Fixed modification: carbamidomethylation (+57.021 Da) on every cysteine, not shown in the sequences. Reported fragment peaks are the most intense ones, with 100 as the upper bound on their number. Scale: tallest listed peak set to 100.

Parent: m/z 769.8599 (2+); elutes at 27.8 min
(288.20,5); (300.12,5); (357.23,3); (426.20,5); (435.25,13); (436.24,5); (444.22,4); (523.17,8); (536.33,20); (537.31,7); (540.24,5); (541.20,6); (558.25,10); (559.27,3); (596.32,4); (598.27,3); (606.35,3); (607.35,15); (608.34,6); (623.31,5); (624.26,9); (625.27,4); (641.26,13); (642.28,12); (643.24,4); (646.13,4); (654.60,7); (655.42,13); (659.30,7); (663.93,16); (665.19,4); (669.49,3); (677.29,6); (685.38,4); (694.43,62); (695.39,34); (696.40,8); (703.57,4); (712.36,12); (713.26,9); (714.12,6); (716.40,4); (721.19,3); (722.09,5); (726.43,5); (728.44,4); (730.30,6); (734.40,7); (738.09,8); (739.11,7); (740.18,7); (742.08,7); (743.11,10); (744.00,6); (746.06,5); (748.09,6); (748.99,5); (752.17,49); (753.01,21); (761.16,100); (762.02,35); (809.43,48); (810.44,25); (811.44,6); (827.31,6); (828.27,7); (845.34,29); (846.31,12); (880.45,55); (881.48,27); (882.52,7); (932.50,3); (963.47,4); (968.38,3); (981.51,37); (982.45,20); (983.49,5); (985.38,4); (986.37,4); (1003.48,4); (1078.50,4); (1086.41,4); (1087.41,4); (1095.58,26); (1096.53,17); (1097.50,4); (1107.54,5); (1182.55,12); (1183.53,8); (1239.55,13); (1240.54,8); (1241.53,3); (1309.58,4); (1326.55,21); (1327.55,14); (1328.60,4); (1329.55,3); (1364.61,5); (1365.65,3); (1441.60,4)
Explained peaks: 761.16 [precursor-H2O^2+], 694.43 [y6], 880.45 [y8], 809.43 [y7], 981.51 [y9], 695.39 [y6 13C], 845.34 [b9], 881.48 [y8 13C], 1095.58 [y10], 810.44 [y7 13C], 1326.55 [y13], 982.45 [y9 13C], 536.33 [y4], 1096.53 [y10 13C], 663.93 [y13^2+], 607.35 [y5], 1327.55 [y13 13C], 435.25 [y3], 641.26 [b7-H2O], 1239.55 [y12], 1182.55 [y11], 712.36 [b8-H2O or y14-H2O^2+], 846.31 [b9 13C], 558.25 [b6], 1240.54 [y12 13C], 1183.53 [y11 13C], 537.31 [y4 13C], 659.30 [b7], 828.27 [b9-NH3], 730.30 [b8], 827.31 [b9-H2O], 608.34 [y5 13C], 541.20 [b6-NH3], 288.20 [y2], 1364.61 [b14], 436.24 [y3 13C], 426.20 [b5-H2O], 540.24 [b6-H2O], 300.12 [b3], 1086.41 [b12-H2O], 963.47 [y9-H2O], 1078.50 [y10-NH3], 1003.48 [b11], 444.22 [b5], 1309.58 [y13-NH3], 985.38 [b11-H2O], 1441.60 [y14], 932.50 [b10], 1365.65 [b14 13C], 357.23 [b4], 559.27 [b6 13C]
Best hit: PDSGSNTADSATFIR
Reliability: secure, 99%
PTMs: none; Monoisotopic mass: 1537.7009 Da; Matched intensity: 69%; Cleavages seen: 14 of 14; Measured neutral mass: 1537.705 Da; Peptide ends: one end was not made by the enzyme

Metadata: Experimental condition: run type: standard; material: synthetic tryptic peptide pool. Run on Orbitrap Fusion ETD, fragmented with CID. Fragments were measured at unit resolution, so match them within 0.5 m/z. The sample consists of synthetic peptides.